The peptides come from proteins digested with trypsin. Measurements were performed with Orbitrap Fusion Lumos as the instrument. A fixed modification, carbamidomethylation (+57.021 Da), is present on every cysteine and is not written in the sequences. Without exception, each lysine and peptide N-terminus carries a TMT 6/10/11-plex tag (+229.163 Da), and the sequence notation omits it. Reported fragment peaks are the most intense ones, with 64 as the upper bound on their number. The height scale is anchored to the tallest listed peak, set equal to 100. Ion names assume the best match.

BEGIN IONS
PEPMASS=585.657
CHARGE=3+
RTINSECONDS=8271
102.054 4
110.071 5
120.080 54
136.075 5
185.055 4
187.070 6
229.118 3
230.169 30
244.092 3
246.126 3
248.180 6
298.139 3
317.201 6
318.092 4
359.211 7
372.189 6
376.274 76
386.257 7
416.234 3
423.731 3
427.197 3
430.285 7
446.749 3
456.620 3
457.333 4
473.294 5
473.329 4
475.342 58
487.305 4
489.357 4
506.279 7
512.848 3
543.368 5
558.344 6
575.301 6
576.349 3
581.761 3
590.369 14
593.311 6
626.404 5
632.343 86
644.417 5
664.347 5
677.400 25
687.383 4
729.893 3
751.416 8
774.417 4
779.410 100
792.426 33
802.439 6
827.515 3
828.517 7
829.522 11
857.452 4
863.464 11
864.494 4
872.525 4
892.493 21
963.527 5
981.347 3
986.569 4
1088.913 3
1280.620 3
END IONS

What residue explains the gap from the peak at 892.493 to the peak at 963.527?
It works out to 71.034, which fits alanine (A) (residue mass 71.037).

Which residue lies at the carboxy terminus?
That is lysine (K).

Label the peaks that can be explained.
120.080	Imm-F
187.070	internal AD
230.169	intact tag
317.201	b1
318.092	internal DSD
376.274	y1
430.285	b2
457.333	y2-H2O
475.342	y2
590.369	y3
632.343	b4
677.400	y4
751.416	a5
774.417	y5-H2O
779.410	b5
792.426	y5
863.464	y6
864.494	a6
892.493	b6
963.527	b7
1280.620	b10

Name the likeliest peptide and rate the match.
SLSDFLADSDVK (firm, 99%)